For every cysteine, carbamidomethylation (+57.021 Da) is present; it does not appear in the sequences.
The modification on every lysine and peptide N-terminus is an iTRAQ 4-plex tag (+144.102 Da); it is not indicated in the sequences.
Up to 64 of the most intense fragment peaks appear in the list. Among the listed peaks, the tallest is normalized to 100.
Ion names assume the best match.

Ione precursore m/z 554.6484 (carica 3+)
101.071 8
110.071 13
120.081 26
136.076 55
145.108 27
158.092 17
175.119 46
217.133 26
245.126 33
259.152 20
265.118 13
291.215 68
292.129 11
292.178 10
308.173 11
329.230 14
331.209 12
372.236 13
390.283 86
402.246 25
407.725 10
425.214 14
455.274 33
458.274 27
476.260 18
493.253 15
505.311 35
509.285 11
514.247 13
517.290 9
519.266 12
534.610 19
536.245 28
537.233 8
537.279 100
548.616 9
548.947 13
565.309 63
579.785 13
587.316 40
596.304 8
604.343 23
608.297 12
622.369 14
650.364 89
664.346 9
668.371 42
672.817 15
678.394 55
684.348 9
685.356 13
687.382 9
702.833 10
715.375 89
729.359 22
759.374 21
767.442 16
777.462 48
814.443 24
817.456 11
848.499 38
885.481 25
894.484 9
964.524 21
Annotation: y1 +R 175.119; y3 +GV 331.209; y4 +A 402.246; y5 +Y 565.309; y6 +I 678.394; y7 +V 777.462; y8 +A 848.499; b2 +AI 329.230; b3 +E 458.274; b4 +E 587.316; b5 +Q 715.375; b6 +V 814.443; b7 +A 885.481; y1-17 158.092; a5 687.382; int YAG 292.129; Q immonium 101.071; Y immonium 136.076; intact tag 145.108
Putative IDs:
* AIEEQVAVIYAGVR, near certain
Monoisotopic mass: 1660.9270 Da | Mass error: -2.2 ppm | Bond coverage: 11 of 13 | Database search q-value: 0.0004 | Neutral mass: 1660.923 Da | Peptide ends: one end was not made by the enzyme | Order not shown by the fragments: A1-I2, G12-V13

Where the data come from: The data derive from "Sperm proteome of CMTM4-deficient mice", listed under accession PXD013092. Biological source: Mus musculus. Experimental condition: material: sperm; itraq mix: Cmtm4 knockout and wild type. Proteins were proteolysed with trypsin. The mass spectrometer used for acquisition was Q Exactive.